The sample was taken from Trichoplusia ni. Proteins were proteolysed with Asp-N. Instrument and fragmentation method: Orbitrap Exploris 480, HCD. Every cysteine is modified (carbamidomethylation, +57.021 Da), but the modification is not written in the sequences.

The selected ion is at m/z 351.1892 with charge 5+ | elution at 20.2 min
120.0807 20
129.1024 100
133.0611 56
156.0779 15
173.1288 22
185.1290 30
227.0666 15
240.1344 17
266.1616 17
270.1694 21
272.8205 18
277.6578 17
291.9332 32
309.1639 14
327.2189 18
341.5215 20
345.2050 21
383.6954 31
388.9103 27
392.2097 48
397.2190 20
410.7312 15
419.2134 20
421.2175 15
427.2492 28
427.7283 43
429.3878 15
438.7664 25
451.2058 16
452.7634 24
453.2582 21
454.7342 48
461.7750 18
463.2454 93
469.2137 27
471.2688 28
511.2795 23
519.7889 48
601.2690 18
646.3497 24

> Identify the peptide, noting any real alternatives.
* DQNRSILAAHKEKQN: very strong

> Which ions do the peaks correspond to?
463.25 is y8++, 133.06 is y1, 454.73 is y8-NH3++, 392.21 is y6++, 519.79 is y9++, 427.73 is y7++, 383.70 is y6-NH3++, 185.13 is internal-LA, 471.27 is internal-NRSI, 646.35 is y5, 511.28 is y9-NH3++, 419.21 is y7-NH3++, 601.27 is b5, 266.16 is internal-HK, 227.07 is b2-NH3, 309.16 is y8+++

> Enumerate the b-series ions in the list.
b5.